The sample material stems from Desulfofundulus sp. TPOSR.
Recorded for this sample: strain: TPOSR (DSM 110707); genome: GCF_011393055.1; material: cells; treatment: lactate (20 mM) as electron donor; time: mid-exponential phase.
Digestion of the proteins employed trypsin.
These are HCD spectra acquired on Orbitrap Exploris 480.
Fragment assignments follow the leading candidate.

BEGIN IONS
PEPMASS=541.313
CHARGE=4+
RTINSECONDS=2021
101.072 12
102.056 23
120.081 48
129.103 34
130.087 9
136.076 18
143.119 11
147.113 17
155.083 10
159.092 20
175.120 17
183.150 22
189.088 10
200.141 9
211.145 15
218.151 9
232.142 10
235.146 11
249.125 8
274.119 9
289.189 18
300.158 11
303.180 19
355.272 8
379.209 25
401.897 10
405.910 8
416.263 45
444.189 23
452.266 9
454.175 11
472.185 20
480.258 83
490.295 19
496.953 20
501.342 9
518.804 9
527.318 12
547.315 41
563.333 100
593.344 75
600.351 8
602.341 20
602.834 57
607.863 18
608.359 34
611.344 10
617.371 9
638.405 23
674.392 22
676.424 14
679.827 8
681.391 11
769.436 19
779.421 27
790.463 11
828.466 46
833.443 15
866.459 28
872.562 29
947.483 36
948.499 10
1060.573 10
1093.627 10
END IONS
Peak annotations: 101.072 immonium Q, 120.081 immonium F, 129.103 y1-H2O, 130.087 y1-NH3, 147.113 y1, 200.141 y2-H2O, 218.151 y2, 289.189 y3, 490.295 y9 2+, 496.953 y15 3+, 501.342 y5, 518.804 y10 2+, 527.318 b5, 547.315 y11 2+, 602.834 y12-NH3 2+, 611.344 y12 2+, 638.405 y6, 674.392 b6, 769.436 y7, 828.466 b8, 1093.627 y11
Assignment: IDKAVFPGIQGGPLMHVIAAK (99%)
Calculated mass: 2161.2082 Da | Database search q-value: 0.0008 | Protein: Serine hydroxymethyltransferase (glyA, A0A1M6HMU9) | Position in protein: 249-269 | Order not fixed by the main ion series: I1-V5, P7-G8, P13-L14, V17-I18